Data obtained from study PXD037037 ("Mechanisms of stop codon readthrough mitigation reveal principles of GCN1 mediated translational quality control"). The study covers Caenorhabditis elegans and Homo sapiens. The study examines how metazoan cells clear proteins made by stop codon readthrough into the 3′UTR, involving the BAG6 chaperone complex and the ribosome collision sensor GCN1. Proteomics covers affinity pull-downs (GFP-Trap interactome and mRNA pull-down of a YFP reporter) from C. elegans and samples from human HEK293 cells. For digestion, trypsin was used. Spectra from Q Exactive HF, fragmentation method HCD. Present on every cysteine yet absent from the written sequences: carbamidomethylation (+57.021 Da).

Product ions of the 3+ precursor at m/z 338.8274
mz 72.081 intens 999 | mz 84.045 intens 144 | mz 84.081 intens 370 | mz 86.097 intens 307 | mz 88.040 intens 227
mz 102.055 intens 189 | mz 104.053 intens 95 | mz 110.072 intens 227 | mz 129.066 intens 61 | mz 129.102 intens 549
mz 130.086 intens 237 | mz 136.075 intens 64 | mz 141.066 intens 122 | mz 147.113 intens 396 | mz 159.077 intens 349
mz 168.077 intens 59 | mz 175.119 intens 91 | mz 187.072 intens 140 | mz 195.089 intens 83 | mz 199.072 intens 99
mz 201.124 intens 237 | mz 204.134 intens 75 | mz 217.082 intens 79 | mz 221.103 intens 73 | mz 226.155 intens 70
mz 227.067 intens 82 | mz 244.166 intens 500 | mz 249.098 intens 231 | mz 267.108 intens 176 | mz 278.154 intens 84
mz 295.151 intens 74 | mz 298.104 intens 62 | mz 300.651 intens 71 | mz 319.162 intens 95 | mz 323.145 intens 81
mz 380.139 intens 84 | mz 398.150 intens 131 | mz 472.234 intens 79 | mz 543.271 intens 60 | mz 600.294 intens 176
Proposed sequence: VEDAGAGHMK
Conf.: firm, 99%
Runners-up: none found
Elemental formula: C41H67N13O15S | Theoretical neutral mass: 1013.4600 Da | Share of listed intensity explained: 58% | Bonds covered: 5 of 9 | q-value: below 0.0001 | Protein match: Electron transfer flavoprotein subunit beta (etfb-1, Q9TXI4) | Location: 150-159
Peak annotations:
ion	m/z
imm(V)	72.081
y1-H2O	129.102
y1	147.113
imm(K-NH3)	84.081
a2	201.124
y1-NH3	130.086
imm(H)	110.072
imm(D)	88.040
imm(E)	102.055
y6	600.294
imm(E-H2O)	84.045
imm(M)	104.053
y2	278.154
int GAGH	323.145
y4	472.234
y6++	300.651
y5	543.271